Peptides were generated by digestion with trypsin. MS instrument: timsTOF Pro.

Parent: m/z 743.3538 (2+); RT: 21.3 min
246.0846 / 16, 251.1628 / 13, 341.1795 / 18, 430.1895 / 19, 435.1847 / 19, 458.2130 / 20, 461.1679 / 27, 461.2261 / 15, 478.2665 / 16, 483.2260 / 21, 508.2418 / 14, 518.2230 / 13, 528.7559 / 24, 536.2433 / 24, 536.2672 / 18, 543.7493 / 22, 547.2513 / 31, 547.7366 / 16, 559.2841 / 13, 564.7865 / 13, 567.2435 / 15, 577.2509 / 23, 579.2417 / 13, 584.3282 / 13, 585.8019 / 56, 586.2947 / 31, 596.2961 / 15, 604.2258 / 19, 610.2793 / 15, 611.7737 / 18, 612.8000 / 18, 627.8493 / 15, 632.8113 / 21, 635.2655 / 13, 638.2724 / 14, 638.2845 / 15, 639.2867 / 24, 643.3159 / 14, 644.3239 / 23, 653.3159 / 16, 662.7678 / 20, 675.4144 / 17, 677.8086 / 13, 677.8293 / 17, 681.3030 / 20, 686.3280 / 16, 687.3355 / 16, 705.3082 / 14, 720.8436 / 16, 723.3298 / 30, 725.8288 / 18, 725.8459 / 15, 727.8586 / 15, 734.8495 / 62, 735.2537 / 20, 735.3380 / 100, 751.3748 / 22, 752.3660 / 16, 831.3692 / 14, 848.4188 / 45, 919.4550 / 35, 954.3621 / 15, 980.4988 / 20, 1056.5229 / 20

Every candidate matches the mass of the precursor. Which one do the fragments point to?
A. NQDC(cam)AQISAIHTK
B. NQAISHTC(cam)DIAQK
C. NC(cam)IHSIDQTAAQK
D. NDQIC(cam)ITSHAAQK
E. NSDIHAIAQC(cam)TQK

E, which is NSDIHAIAQC(cam)TQK. The matched b and y ions number 2 for A, 2 for B, 1 for C, 2 for D and 11 for E.

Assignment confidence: secure
Interpreted peaks:
536.2433 → y4
735.3380 → y6
848.4188 → y7
919.4550 → y8
1056.5229 → y9
528.7559 → y9 2+
686.3280 → y12 2+
430.1895 → b4
567.2435 → b5
638.2845 → b6
751.3748 → b7
518.2230 → y4-H2O
677.8293 → y12-NH3 2+
734.8495 → precursor-NH3 2+